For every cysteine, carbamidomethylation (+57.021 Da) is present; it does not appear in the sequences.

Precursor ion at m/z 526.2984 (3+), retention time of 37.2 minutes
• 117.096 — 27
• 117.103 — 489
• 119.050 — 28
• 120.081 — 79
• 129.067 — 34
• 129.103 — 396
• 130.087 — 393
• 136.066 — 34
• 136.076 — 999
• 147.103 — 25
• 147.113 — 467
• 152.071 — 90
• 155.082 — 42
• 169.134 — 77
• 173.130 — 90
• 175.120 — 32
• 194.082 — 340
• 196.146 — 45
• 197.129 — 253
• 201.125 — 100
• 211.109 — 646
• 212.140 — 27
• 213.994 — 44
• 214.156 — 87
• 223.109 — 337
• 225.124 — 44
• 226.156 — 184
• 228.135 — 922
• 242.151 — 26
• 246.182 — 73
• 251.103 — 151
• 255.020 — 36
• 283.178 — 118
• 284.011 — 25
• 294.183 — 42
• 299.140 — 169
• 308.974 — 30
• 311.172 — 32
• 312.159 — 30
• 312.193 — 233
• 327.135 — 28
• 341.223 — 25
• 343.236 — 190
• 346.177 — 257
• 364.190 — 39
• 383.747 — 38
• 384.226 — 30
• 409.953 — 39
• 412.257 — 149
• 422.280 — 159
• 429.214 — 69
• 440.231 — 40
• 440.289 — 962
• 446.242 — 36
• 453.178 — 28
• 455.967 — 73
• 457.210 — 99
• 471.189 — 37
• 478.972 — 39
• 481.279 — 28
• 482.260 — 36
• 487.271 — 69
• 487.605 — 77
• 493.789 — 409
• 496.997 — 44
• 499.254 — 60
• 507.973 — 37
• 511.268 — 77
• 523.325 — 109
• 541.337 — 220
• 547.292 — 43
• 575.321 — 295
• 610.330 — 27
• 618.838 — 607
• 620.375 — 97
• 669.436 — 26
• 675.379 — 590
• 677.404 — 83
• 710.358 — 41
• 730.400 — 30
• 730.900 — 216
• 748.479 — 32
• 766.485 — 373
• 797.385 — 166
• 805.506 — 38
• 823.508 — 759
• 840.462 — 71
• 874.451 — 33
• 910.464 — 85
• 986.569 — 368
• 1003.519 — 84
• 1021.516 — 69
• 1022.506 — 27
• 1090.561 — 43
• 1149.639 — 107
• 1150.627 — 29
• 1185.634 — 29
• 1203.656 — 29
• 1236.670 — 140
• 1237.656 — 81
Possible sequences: {"VQISYYGPKTPPVK": 0.99}
Mods: none
Chemical formula: C75H117N17O20
Calculated mass: 1575.8661 Da
Protein: Protein-arginine deiminase type-4 (PADI4, Q9UM07)
Neutral mass: 1575.873 Da
Order not fixed by the main ion series: V1-Q2
Explained peaks:
| m/z | ion |
|---|---|
| 136.076 | imm(Y) |
| 440.289 | y4 |
| 228.135 | b2 |
| 823.508 | y8 |
| 211.109 | b2-NH3 |
| 618.838 | y11^2 |
| 675.379 | y12^2 |
| 147.113 | y1 |
| 493.789 | y9^2 |
| 129.103 | y1-H2O |
| 130.087 | y1-NH3 |
| 766.485 | y7 |
| 986.569 | y9 |
| 223.109 | internal-SY-CO |
| 575.321 | y10^2 |
| 346.177 | internal-ISY-H2O |
| 197.129 | internal-PV |
| 541.337 | y5 |
| 730.900 | y13-NH3^2 |
| 343.236 | y3 |
| 226.156 | internal-PK |
| 299.140 | internal-YY-CO |
| 422.280 | y4-H2O |
| 251.103 | internal-SY |
| 412.257 | y8^2 |
| 1236.670 | y11 |
| 283.178 | internal-GPK |
| 523.325 | y5-H2O |
| 1149.639 | y10 |
| 201.125 | internal-IS |
| 620.375 | internal-PKTPPV |
| 173.130 | internal-IS-CO |
| 214.156 | internal-QI-CO |
| 169.134 | internal-PV-CO |
| 246.182 | y2 |
| 294.183 | internal-PPV |
| 155.082 | internal-GP |
| 364.190 | internal-ISY |
| 383.747 | y7^2 |
| 471.189 | internal-SYYG |
| 446.242 | internal-YGPK |
| 748.479 | y7-H2O |
| 384.226 | internal-GPKT |
| 730.400 | y13-H2O^2 |
| 327.135 | internal-YY |
| 610.330 | y11-NH3^2 |
| 242.151 | internal-QI |
| 669.436 | y6 |
| 341.223 | b3 |

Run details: In terms of species, the sample is from Homo sapiens. The proteins had been digested by trypsin. Note that fragmentation was by HCD.